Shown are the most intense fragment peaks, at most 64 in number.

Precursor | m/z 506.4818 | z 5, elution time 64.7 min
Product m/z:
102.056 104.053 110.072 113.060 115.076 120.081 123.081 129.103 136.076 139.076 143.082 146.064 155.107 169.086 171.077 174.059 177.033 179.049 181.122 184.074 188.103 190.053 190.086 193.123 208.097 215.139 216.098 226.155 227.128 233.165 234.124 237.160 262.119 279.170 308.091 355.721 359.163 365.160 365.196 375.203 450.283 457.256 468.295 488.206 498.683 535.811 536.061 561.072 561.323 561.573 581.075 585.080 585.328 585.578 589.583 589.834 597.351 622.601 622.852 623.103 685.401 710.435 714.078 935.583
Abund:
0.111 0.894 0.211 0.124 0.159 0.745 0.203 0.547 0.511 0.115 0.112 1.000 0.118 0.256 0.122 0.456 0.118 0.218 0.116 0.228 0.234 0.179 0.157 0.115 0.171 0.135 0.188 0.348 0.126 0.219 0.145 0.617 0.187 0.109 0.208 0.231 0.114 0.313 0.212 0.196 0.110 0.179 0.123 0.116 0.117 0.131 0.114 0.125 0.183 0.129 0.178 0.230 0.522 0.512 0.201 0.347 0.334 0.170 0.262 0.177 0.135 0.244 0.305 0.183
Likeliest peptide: (+42.01)-MNTSFTRKSHTFLPKLFFRK (90%)
Formula: C118H182N32O28S
Calculated monoisotopic mass: 2527.3522 Da
Mass error: +8.1 ppm
Share of listed intensity explained: 34%
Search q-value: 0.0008
Species: Mus musculus
Residues whose order the peaks leave open: N2-T3, S4-L13, P14-K15, F18-K20
Fragment annotation: 450.283 = y3, 597.351 = y4, 710.435 = y5, 355.721 = y5^2+, 935.583 = y7, 468.295 = y7^2+, 714.078 = y17^3+, 174.059 = b1, 129.103 = y1-H2O, 146.064 = a1, 104.053 = imm. M, 110.072 = imm. H, 120.081 = imm. F

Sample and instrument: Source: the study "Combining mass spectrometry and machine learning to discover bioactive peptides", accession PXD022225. This one is from Mus musculus. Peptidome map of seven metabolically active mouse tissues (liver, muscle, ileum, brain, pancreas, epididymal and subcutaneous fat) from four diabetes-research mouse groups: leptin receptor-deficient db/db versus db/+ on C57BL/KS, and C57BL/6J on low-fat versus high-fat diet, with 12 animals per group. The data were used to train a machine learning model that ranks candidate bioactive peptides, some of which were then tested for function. Recorded for this sample: material: brain; strain: C57BL/KS; genotype: Lepr db/+; health: lean control; time: age 15 weeks. Sample preparation did not include digestion with a protease. Fragmentation: HCD.